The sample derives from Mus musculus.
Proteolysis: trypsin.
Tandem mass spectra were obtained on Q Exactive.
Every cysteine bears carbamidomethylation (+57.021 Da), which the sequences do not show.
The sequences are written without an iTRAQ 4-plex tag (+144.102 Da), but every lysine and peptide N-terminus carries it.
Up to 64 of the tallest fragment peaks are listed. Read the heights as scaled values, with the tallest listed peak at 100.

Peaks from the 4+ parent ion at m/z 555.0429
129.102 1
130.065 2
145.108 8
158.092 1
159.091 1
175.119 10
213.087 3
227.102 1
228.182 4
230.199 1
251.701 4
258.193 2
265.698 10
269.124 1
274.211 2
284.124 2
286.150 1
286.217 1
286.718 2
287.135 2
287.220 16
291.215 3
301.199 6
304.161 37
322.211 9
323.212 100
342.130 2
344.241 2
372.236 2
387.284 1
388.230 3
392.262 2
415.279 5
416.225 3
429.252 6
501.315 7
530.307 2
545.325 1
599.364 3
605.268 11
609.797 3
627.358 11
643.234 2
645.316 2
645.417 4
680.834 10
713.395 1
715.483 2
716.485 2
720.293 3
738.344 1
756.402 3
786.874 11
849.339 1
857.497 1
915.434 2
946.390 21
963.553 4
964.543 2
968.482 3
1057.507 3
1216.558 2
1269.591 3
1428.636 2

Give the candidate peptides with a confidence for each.
IKDPDAAKPEDWDER [99%]

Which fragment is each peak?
{"y1": 175.119, "y2": 304.161, "y4": 605.268, "y5": 720.293, "y6": 849.339, "y7": 946.390, "y8^2": 609.797, "y9^2": 645.316, "y10^2": 680.834, "y11^2": 738.344, "y12^2": 786.874, "b1": 258.193, "b2^2": 265.698, "b3": 645.417, "b3^2": 323.212, "b5": 857.497, "b5^2": 429.252, "y1-NH3": 158.092, "y2-H2O": 286.150, "y2-NH3": 287.135, "a1": 230.199, "int. DP": 213.087, "int. PE": 227.102, "int. PDA": 284.124, "int. PED": 342.130, "int. AK": 344.241, "int. KD": 388.230, "int. AAK": 415.279, "int. DAAK": 530.307, "int. PDAAK": 627.358, "int. PEDWD": 643.234, "imm. W": 159.091, "cleaved tag": 145.108}

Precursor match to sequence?
The deviation from the calculated m/z of 555.0432 is -0.6 ppm.

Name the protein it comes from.
Calreticulin (Calr, P14211), residues 208 to 222.